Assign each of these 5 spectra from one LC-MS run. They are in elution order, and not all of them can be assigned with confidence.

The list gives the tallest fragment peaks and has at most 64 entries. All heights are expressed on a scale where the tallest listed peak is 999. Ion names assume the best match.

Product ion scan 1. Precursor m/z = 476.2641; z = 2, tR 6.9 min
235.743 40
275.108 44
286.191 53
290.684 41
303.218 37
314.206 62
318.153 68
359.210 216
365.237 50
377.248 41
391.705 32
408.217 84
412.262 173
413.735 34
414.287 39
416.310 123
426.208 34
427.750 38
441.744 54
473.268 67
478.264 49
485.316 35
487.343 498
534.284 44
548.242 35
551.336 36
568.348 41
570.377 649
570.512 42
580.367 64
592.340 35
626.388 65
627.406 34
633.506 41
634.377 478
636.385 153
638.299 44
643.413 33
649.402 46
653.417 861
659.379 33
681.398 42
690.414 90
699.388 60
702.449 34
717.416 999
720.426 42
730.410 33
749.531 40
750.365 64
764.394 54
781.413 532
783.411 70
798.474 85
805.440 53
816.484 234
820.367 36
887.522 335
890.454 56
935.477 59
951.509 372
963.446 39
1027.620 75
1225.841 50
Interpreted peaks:
717.416,y6-CH4SO
570.377,y5-CH4SO
781.413,y6
487.343,y4
634.377,y5
816.484,y7-CH4SO
416.310,y3
318.153,b3
764.394,y6-NH3
286.191,y2-NH3
303.218,y2
First choice: AVM[+15.9949]M[+15.9949]AIKR (leaning)

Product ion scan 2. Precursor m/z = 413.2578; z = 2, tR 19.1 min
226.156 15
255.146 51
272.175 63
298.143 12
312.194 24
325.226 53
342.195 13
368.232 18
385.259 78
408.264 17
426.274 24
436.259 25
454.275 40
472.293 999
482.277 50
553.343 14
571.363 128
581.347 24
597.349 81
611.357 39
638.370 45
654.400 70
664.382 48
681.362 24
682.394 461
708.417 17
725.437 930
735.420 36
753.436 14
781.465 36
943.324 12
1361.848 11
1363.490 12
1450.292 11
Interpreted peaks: no ion series assigned
First choice: no reliable match

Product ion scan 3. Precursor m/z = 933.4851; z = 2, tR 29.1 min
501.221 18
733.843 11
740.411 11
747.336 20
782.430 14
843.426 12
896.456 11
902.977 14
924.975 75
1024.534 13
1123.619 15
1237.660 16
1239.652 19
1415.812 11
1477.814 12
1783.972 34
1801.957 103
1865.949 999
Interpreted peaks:
747.336,b12^2+
501.221,b4
843.426,b7
First choice: EEELKDVQNM[+15.9949]NFLLK (tentative)

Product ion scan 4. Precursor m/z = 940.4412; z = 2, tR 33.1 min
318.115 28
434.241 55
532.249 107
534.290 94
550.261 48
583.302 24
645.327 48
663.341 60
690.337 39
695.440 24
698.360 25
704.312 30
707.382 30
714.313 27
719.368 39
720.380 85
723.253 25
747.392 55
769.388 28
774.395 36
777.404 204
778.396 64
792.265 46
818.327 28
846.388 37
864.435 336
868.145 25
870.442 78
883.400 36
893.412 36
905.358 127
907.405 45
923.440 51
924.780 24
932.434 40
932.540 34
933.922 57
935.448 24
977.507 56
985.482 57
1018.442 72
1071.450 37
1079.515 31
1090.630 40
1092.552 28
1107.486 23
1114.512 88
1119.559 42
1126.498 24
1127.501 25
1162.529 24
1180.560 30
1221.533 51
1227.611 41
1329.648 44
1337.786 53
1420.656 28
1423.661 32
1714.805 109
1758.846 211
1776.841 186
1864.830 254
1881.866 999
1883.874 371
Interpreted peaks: no ion series assigned
First choice: not identified

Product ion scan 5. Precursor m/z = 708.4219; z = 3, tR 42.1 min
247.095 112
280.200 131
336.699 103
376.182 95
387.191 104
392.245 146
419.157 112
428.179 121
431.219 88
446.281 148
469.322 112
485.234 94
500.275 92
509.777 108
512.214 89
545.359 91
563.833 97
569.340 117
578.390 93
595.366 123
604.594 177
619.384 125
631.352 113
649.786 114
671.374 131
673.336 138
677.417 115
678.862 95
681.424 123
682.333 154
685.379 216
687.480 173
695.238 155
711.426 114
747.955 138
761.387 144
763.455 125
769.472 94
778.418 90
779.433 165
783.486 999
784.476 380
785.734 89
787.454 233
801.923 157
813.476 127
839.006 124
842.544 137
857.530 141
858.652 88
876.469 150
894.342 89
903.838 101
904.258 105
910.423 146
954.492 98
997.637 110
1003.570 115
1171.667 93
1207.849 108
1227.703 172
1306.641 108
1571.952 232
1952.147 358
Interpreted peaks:
783.486,y7
787.454,b7
392.245,y7^2+
569.340,y5-H2O
631.352,b6
563.833,y10^2+
First choice: GIFEALRPLETLPVEGLIR (leaning)

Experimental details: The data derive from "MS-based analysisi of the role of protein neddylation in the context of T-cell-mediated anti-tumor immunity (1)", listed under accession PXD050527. The sample originates from Mus musculus. Proteins resolved by SDS-PAGE (4-12% Bis-Tris), SYPRO Ruby stained; each lane reduced, alkylated and in-gel trypsin digested; peptides analysed by LC-MS/MS on a timsTOF Pro. The sample: extract: SDS-PAGE lane, in-gel tryptic digest. Protease: trypsin. The data come from timsTOF Pro.